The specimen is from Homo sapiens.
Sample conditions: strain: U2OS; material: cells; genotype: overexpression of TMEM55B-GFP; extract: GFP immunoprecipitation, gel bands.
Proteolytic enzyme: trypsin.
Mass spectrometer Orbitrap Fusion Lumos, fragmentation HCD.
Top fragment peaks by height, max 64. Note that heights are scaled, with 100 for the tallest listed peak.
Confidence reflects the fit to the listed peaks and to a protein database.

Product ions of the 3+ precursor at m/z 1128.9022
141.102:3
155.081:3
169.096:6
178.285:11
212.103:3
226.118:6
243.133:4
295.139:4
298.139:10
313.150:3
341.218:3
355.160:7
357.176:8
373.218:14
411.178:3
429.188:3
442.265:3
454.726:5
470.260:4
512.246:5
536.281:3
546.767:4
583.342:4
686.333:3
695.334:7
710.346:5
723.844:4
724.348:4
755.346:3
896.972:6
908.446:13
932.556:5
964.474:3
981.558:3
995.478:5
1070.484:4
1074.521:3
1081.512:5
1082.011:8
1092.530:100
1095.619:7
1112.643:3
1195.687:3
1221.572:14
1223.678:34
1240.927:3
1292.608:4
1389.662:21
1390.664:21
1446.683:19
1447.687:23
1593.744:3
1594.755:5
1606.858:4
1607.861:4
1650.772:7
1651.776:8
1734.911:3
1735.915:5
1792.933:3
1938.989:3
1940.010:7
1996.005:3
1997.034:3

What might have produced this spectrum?
1) LENLLLVHYQPGGTAQGFGPAEPSPTSSYPTR, probability 0.99

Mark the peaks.
y(10)	1092.530
b(10)	1223.678
y(14) iso1	1447.687
y(13) iso1	1390.664
y(13)	1389.662
y(14)	1446.683
y(11)	1221.572
y(3)	373.218
y(8)	908.446
int. PAE	298.139
y(22)++ iso1	1082.011
y(16) iso1	1651.776
b(3)	357.176
int. GPAE	355.160
b(9)	1095.619
y(16)	1650.772
y(13)++	695.334
int. PA	169.096
int. QP	226.118
b(8)	932.556
int. PGGTAQ	512.246
y(22)++	1081.512
y(6)	710.346
b(16) iso1	1735.915
y(9)	995.478
y(15) iso1	1594.755
y(8)++	454.726
b(15) iso1	1607.861
b(4)	470.260
y(10)++	546.767
y(12)	1292.608
y(14)++ iso1	724.348
b(2)	243.133
y(14)++	723.844
b(5)	583.342
b(15)	1606.858
y(13)-H2O++	686.333
y(15)	1593.744
b(18)	1938.989
int. PG	155.081
y(4)	536.281
int. HYQ	429.188
b(16)	1734.911
y(10)-H2O	1074.521
int. NLL	341.218
int. PGGT	313.150
int. PGG	212.103
a(10)	1195.687
int. PA-CO	141.102
a(4)	442.265

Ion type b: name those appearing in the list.
b2, b3, b4, b5, b8, b9, b10, b15, b16 and b18.

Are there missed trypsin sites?
Zero missed sites.